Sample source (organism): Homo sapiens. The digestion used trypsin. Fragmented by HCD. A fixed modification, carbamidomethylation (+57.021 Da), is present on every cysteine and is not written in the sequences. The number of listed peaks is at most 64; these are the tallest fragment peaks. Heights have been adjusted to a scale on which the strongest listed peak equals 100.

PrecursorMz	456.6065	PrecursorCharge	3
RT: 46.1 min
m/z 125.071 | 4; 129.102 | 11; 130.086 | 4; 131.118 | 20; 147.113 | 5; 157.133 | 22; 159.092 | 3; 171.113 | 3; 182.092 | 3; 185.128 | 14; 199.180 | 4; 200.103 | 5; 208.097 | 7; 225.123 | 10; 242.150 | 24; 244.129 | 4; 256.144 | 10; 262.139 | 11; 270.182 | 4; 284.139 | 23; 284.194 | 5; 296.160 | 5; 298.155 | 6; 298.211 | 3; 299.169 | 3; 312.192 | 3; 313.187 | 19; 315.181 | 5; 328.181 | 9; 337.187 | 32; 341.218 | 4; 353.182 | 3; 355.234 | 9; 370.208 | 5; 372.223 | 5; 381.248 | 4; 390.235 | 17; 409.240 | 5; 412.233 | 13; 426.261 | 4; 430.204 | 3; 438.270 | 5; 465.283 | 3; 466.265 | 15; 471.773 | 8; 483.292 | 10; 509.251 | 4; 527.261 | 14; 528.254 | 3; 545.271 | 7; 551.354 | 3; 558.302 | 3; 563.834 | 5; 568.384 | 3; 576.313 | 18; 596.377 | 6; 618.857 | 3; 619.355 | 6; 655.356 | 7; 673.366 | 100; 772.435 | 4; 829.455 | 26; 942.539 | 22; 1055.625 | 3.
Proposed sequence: LQAILGVPWKDK (confidence 99%)
Formula: C65H106N16O16
Theoretical neutral mass: 1366.7973 Da
Mass error: +0.3 ppm
Explained intensity: 81%
Bonds covered: 10 of 11
Protein's organism: Homo sapiens
Explained peaks: 673.366 = y5; 337.187 = y5++; 829.455 = y7; 242.150 = b2; 284.139 = internal PW; 942.539 = y8; 157.133 = internal AI-CO; 313.187 = b3; 576.313 = y4; 390.235 = y3; 527.261 = internal PWKD; 185.128 = internal AI; 412.233 = internal PWK; 262.139 = y2; 129.102 = y1-H2O; 225.123 = b2-NH3; 256.144 = internal PW-CO; 328.181 = y5-H2O++; 355.234 = internal AILG; 471.773 = y8++; 655.356 = y5-H2O; 596.377 = b6; 619.355 = y11-NH3++; 372.223 = y3-H2O; 409.240 = b4-NH3; 315.181 = internal WK; 147.113 = y1; 284.194 = internal ILG; 296.160 = b3-NH3; 200.103 = internal QA; 563.834 = y10++; 772.435 = y6; 270.182 = internal LGV; 130.086 = y1-NH3; 244.129 = y2-H2O; 568.384 = a6; 171.113 = internal LG; 298.211 = internal AIL; 618.857 = y11-H2O++; 159.092 = imm W; 1055.625 = y9; 558.302 = y4-H2O